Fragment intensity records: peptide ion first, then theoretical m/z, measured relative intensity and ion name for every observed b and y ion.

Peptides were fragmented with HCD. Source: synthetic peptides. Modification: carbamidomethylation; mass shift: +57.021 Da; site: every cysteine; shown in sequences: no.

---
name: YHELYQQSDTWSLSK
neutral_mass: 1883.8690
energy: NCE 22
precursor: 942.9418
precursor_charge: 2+
masses: [234.145,301.130,347.229,430.172,434.261,543.256,706.320,721.388,834.378,836.415,861.410,869.889,923.447,962.437,1051.505,1164.496,1179.564,1342.627,1455.711,1584.754]
heights: [370,1000,93,611,333,611,519,370,463,93,352,148,352,148,444,111,519,519,148,370]
ion: ["y2","b2","y3","b3","y4","b4","b5","y6","b6","y7","y14(2+)","b14(2+)","y8","b7","y9","b9","y10","y11","y12","y13"]

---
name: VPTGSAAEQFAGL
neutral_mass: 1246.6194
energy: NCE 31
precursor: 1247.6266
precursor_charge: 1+
masses: [189.123,197.128,260.160,298.176,355.198,407.229,442.230,513.267,535.287,584.304,664.330,713.346,735.367,841.405,950.458,988.473,1059.510,1116.532,1148.558]
heights: [50,160,50,90,130,130,220,480,120,710,40,1000,50,990,30,550,400,130,270]
ion: ["y2","b2","y3","b3","b4","y4","b5","b6","y5","b7","y6","b8","y7","b9","y10","b10","b11","b12","y12"]

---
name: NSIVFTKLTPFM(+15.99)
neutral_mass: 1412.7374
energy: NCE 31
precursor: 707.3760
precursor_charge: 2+
masses: [166.053,202.082,313.122,315.166,410.174,414.235,511.222,752.401,853.449,903.530,1000.517,1004.578,1099.586,1212.670]
heights: [260,540,160,1000,960,170,270,150,280,70,670,130,460,70]
ion: ["y1","b2","y2","b3","y3","b4","y4","y6","y7","b8","y8","b9","y9","y10"]

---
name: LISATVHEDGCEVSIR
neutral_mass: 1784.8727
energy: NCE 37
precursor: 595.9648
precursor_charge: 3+
masses: [175.119,227.175,288.203,314.207,375.235,474.303,601.267,603.346,650.801,701.325,736.844,763.377,780.360,820.398,836.902,935.425,1064.468,1201.527,1300.595,1401.643]
heights: [300,200,50,10,190,190,1000,80,90,70,60,60,270,660,40,680,970,780,90,30]
ion: ["y1","b2","y2","b3","y3","y4","y10(2+)","y5","y11(2+)","y12(2+)","y13(2+)","y6","y14(2+)","y7","y15(2+)","y8","y9","y10","y11","y12"]

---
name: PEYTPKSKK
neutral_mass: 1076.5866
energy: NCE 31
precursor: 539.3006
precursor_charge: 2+
masses: [147.113,227.103,275.208,362.240,390.166,466.248,490.774,491.214,587.388,688.435,716.361,803.393,851.499,931.488,980.541]
heights: [190,1000,50,110,310,170,110,160,530,310,60,70,970,170,480]
ion: ["y1","b2","y2","y3","b3","b8(2+)","y8(2+)","b4","y5","y6","b6","b7","y7","b8","y8"]

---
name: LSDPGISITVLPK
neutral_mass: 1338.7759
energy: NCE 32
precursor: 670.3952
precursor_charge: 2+
masses: [147.113,201.123,244.166,316.150,357.250,456.318,470.225,512.824,557.366,570.337,583.309,670.341,670.450,757.482,783.425,870.566,884.472,927.587,983.541,1024.640,1139.667,1226.699]
heights: [230,210,1000,170,260,50,110,740,130,60,130,130,110,500,60,80,10,210,40,410,80,90]
ion: ["y1","b2","y2","b3","y3","y4","b5","y10(2+)","y5","y11(2+)","b6","b7","y6","y7","b8","y8","b9","y9","b10","y10","y11","y12"]

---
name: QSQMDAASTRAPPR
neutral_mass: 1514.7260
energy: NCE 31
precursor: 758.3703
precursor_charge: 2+
masses: [175.119,272.172,369.224,440.262,463.762,521.275,590.224,650.825,920.378,926.517,1041.544,1076.479,1147.516,1341.622]
heights: [90,40,200,110,1000,50,40,100,30,90,40,30,80,30]
ion: ["y1","y2","y3","y4","y9(2+)","y10(2+)","b5","y12(2+)","b9","y9","y10","b10","b11","b13"]